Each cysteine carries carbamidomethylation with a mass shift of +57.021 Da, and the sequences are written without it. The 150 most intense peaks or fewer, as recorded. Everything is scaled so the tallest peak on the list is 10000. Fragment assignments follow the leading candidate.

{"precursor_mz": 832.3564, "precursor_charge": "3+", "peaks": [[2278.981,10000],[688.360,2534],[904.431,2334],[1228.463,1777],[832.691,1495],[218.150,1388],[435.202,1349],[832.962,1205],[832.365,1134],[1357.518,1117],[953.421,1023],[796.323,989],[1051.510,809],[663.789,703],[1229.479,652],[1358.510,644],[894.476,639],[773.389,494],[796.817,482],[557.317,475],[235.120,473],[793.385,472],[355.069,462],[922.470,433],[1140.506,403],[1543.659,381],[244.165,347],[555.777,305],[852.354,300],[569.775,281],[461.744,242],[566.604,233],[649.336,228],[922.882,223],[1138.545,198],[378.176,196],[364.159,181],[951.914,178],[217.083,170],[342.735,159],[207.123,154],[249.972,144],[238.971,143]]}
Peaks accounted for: 218.150 [y2], 378.176 [y3], 435.202 [y4], 649.336 [y6], 793.385 [y8], 953.421 [y9], 1228.463 [y11], 1357.518 [y12], 796.323 [y14++], 2278.981 [y20], 217.083 [b2], 773.389 [b7], 904.431 [b8], 1138.545 [b10], 569.775 [b10++], 207.123 [internal PH-CO], 235.120 [internal PH], 364.159 [internal PHE], 557.317 [internal PGRFV], 688.360 [internal PGRFVM], 1358.510 [y12 isotope]
Best hit: TDPGRFVMPHECDCGSTLGCAK, probability 99%
Mods: only the fixed ones
Formula: C101H159N31O35S4
Backbone bonds with an ion: 11 of 21
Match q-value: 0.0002
From protein: DNA-directed RNA polymerase subunit Rpo3 (rpoD, A0A060HFP5)
Position in protein: 72-93
Protein's organism: Nitrososphaera viennensis
Observed mass: 2494.047 Da

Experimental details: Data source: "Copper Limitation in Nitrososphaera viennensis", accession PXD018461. The sample was prepared from Nitrososphaera viennensis EN76. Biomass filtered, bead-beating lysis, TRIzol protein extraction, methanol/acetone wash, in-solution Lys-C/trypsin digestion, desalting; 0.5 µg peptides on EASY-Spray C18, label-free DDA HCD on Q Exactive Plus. Sample details: strain: EN76; material: cells; treatment: copper limitation (TETA chelator); time: 13 days; extract: TRIzol protein extract. Proteolysis: trypsin. The mass spectrometer used for acquisition was Q Exactive Plus. Peaks come from MaxQuant's processed lists, in which most multiply charged fragments are given as 1+.